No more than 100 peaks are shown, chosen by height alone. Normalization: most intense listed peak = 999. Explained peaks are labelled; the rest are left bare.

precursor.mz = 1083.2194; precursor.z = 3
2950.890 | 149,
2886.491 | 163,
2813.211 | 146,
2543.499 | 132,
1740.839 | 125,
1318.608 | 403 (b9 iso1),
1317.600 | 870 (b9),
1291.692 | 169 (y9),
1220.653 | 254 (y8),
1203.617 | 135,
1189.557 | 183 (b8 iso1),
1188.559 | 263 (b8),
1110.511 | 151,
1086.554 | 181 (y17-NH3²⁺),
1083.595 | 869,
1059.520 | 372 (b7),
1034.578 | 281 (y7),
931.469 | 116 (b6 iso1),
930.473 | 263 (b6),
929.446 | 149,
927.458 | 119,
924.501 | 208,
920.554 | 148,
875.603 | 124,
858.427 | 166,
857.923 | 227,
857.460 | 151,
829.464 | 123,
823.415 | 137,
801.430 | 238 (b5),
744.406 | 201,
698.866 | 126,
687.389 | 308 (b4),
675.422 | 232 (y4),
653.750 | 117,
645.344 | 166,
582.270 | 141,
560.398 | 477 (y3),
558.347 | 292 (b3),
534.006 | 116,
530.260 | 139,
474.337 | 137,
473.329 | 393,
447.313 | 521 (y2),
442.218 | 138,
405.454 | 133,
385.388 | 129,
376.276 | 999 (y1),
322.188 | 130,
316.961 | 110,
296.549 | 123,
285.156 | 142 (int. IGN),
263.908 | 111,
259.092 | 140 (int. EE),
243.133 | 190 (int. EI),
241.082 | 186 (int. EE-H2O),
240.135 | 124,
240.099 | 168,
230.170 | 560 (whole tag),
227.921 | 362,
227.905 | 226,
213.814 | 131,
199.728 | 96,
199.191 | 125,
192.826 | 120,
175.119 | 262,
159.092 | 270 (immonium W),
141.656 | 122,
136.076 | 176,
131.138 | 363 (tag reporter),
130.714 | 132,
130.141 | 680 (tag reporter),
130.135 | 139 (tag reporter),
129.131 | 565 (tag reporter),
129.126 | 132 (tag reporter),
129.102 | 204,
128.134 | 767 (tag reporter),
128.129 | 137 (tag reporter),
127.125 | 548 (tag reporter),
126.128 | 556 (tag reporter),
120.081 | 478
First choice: [TMT6plex]-SLQENEEEEIGNLELAWDMLDLAK[TMT6plex] [secure]
Modifications: a TMT 6/10/11-plex tag on the N-terminus and a TMT 6/10/11-plex tag on K24 | Elemental formula: C136[13C]8H229N31[15N]2O49S | Calculated monoisotopic mass: 3246.6372 Da | Error: -0.2 ppm | Cleavages seen: 14 of 23 | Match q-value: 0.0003 | From protein: Nuclear autoantigenic sperm protein (NASP, P49321) | Organism: Homo sapiens

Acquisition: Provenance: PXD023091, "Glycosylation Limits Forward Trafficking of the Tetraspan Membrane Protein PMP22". The sample was obtained from Homo sapiens. Sample conditions: strain: HEK293; material: cell lysate; treatment: anti-myc co-immunoprecipitation (PMP22 bait); extract: anti-myc immunoprecipitate; method: TMT 6-plex, MudPIT LC-MS/MS. Proteolysis: trypsin. Fragmentation | HCD.